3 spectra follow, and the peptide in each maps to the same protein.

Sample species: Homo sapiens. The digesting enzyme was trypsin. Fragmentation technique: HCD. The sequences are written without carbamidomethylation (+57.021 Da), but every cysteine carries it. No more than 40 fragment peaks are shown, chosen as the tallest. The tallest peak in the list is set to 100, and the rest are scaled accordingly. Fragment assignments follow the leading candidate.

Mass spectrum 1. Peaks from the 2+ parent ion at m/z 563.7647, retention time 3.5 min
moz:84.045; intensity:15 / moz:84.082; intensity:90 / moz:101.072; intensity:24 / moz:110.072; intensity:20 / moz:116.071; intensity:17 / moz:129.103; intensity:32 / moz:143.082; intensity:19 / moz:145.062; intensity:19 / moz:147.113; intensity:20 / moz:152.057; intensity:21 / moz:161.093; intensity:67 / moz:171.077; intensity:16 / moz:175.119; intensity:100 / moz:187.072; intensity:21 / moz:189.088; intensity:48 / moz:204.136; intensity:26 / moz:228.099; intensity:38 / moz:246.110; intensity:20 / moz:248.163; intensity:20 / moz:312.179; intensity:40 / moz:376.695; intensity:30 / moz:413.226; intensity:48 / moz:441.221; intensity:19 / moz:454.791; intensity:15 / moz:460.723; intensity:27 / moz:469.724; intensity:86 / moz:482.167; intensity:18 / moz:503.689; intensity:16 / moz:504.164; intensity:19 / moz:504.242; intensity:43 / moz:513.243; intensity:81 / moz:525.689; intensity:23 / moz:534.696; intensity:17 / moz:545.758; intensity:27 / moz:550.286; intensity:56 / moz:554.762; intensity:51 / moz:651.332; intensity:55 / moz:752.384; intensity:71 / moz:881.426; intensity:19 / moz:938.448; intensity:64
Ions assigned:
175.12  y1
312.18  y2
413.23  y3
550.29  y4
651.33  y5
752.38  y6
376.70  y6(2+)
881.43  y7
441.22  y7(2+)
938.45  y8
469.72  y8(2+)
513.24  y9(2+)
189.09  b2
246.11  b3
460.72  y8-18(2+)
504.24  y9-18(2+)
171.08  b2-18
228.10  b3-18
161.09  a2
554.76  parent-18(2+)
145.06  SG internal
187.07  GE internal
84.05  immonium E-18
110.07  immonium H
Best candidate: TSGETTHTHR, confident, 99%

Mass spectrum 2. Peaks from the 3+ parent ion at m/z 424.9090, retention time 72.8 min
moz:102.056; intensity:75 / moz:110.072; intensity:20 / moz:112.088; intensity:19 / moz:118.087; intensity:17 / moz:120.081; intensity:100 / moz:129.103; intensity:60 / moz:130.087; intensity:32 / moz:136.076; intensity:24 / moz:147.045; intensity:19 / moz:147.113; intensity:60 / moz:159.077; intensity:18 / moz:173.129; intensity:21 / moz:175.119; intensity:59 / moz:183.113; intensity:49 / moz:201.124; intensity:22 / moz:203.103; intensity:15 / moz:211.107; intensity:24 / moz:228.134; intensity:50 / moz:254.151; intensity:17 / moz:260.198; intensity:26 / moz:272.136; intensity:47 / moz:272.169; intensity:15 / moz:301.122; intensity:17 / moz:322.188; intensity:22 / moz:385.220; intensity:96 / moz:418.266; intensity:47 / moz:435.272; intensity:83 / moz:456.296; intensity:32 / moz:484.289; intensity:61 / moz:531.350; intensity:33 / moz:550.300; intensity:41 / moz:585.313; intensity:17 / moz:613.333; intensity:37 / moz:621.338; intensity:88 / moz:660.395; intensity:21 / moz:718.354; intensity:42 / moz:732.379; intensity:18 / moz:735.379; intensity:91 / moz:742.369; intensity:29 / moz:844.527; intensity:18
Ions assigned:
147.11  y1
260.20  y2
418.27  y4
531.35  y5
660.40  y6
272.14  b2
385.22  b3
484.29  b4
613.33  b5
742.37  b6
129.10  y1-18
130.09  y1-17
201.12  y4-17(2+)
322.19  y6-17(2+)
550.30  y10-17(2+)
456.30  a4
102.06  immonium E
112.09  immonium R-17
Best candidate: RDIVEELSALK, confident, 99%

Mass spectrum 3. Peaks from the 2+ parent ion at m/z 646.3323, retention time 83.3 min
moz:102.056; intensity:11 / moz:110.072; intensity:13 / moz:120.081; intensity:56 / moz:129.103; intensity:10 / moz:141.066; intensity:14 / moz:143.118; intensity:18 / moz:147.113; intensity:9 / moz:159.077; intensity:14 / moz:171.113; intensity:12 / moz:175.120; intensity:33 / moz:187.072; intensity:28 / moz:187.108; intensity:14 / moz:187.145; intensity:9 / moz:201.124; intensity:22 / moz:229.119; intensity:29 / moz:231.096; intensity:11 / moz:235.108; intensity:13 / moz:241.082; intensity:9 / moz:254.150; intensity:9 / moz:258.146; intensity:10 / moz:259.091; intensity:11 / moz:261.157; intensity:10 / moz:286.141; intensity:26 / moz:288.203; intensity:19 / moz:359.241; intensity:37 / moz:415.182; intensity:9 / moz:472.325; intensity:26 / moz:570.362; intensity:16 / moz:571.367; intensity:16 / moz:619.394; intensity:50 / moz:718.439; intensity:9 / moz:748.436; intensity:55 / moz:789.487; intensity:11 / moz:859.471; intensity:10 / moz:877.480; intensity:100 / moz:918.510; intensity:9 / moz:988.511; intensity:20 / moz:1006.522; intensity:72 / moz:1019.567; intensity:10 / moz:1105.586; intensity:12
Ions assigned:
175.12  y1
288.20  y2
359.24  y3
472.33  y4
619.39  y5
748.44  y6
877.48  y7
1006.52  y8
1105.59  y9
187.07  b2
286.14  b3
415.18  b4
859.47  y7-18
988.51  y8-18
159.08  a2
258.15  a3
201.12  VE-28 internal
229.12  VE internal
241.08  EE-18 internal
259.09  EE internal
102.06  immonium E
120.08  immonium F
Best candidate: ADVEEEFLALR, confident, 99%

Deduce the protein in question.
Proliferation marker protein Ki-67 (MKI67, P46013).